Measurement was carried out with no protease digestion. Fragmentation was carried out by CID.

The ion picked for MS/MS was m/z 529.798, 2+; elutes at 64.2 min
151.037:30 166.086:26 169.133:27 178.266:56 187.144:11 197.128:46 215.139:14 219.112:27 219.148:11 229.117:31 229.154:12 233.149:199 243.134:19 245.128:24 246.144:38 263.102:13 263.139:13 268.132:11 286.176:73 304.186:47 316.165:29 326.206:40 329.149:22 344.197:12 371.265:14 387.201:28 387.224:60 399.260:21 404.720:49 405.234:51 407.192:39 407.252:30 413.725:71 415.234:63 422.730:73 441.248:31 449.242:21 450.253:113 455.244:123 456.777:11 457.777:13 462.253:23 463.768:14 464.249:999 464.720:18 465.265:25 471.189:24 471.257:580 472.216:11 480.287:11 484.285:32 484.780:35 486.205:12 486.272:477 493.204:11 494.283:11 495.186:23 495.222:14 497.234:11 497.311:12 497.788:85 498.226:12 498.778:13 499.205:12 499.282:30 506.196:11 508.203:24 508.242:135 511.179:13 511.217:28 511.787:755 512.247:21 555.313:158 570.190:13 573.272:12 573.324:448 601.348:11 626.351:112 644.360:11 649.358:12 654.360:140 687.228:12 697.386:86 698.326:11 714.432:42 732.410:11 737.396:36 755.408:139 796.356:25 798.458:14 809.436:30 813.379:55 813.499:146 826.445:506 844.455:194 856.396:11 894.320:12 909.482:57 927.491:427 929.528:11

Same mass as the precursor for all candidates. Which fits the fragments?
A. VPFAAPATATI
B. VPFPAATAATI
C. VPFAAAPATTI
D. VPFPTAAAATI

A = VPFAAPATATI.

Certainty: confident
Annotated peaks:
233.149  y2
304.186  y3
405.234  y4
573.324  y6
644.360  y7
197.128  b2
344.197  b3
415.234  b4
486.272  b5
654.360  b7
755.408  b8
826.445  b9
927.491  b10
215.139  y2-H2O
286.176  y3-H2O
387.224  y4-H2O
555.313  y6-H2O
626.351  y7-H2O
697.386  y8-H2O
844.455  y9-H2O
737.396  b8-H2O
909.482  b10-H2O
169.133  a2
219.112  internal FA
245.128  internal PF
316.165  internal PFA
387.201  internal PFAA